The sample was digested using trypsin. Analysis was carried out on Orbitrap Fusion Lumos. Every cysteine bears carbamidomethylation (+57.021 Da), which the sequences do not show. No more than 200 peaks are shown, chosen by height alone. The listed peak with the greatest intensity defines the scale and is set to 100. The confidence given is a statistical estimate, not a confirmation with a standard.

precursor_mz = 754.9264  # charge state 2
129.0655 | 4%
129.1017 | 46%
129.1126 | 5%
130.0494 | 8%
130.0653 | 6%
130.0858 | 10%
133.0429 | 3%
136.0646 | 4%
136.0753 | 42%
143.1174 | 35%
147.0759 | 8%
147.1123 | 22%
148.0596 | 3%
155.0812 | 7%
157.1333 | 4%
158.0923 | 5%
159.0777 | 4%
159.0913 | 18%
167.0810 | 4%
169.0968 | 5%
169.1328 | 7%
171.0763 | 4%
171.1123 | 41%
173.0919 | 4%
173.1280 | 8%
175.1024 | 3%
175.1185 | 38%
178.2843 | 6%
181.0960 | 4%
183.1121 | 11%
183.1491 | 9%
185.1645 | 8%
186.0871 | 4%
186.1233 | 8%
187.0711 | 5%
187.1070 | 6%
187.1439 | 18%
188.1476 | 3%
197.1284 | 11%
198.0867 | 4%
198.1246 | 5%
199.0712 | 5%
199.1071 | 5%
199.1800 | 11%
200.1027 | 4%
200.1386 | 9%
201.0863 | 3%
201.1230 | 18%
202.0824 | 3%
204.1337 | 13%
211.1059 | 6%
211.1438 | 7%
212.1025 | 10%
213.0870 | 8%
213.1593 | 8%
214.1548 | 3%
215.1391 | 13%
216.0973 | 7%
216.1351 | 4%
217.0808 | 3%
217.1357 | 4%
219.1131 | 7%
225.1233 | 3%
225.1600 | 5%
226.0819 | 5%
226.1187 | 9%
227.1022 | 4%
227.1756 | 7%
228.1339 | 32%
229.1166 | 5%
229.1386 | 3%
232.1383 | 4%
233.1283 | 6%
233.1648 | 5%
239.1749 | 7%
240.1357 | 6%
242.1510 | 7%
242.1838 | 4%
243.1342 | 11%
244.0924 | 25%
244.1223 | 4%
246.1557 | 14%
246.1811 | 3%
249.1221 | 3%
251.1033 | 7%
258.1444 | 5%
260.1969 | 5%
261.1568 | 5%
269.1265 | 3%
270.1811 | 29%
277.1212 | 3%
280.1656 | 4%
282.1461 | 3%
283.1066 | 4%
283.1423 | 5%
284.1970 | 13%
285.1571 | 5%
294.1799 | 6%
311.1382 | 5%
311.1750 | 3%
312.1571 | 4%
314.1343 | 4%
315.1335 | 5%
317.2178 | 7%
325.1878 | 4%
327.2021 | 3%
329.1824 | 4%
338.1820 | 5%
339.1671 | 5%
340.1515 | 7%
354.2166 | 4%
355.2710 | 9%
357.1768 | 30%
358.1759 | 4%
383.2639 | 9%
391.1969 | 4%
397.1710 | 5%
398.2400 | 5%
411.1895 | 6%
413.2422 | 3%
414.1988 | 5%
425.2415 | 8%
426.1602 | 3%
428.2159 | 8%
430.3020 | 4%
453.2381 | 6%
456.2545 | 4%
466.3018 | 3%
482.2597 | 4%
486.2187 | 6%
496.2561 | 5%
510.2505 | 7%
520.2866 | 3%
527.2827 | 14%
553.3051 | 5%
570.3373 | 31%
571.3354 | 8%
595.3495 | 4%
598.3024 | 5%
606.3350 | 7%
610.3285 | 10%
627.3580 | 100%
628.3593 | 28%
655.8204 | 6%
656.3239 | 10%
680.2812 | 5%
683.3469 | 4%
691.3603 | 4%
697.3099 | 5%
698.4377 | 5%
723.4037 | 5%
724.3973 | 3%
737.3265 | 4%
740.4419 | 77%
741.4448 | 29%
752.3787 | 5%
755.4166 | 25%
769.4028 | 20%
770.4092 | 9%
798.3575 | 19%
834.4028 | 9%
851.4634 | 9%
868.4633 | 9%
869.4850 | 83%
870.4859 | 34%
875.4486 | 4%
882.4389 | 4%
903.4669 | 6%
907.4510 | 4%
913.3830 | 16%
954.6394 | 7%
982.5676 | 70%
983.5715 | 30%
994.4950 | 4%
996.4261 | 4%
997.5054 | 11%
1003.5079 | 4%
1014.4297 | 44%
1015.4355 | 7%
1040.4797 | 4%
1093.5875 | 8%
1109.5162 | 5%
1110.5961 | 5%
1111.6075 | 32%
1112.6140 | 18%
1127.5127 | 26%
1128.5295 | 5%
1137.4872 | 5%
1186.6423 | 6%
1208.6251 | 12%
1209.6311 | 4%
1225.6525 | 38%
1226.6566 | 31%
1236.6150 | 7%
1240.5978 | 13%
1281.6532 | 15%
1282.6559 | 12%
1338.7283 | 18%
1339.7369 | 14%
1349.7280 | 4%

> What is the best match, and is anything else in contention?
  AVLNELELGPNIAR 99%

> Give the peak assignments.
129.1126  immonium R
143.1174  a2
155.0812  int GP
158.0923  y1-NH3
171.1123  b2
175.1185  y1
185.1645  int VL-CO
200.1386  int LN-CO
212.1025  int PN
213.1593  int VL
215.1391  int EL-CO
216.0973  int NE-CO
225.1233  int EL-H2O
226.0819  int NE-H2O
228.1339  int LN
229.1386  int LN 13C
243.1342  int EL
244.0924  int NE
246.1557  y2
269.1265  int GPN
284.1970  b3
325.1878  int PNI
327.2021  int VLN
339.1671  int LNE-H2O
357.1768  int LNE
398.2400  b4
413.2422  int LELG
456.2545  y4-NH3
486.2187  int NELE
510.2505  b5-NH3
527.2827  b5
553.3051  y5-NH3
570.3373  y5
571.3354  y5 13C
610.3285  y6-NH3
627.3580  y6
628.3593  y6 13C
740.4419  y7
741.4448  y7 13C
752.3787  b7-NH3
769.4028  b7
770.4092  b7 13C
851.4634  y8-H2O
869.4850  y8
870.4859  y8 13C
982.5676  y9
983.5715  y9 13C
1093.5875  y10-H2O
1111.6075  y10
1112.6140  y10 13C
1208.6251  y11-NH3
1209.6311  y11-NH3 13C
1225.6525  y11
1226.6566  y11 13C
1338.7283  y12
1339.7369  y12 13C

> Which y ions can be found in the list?
y1, y2, y5, y6, y7, y8, y9, y10, y11 and y12.

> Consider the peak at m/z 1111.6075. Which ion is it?
The peak at m/z 1111.6075 comes from y10, that is, the last 10 residues (ELELGPNIAR), charge 1+.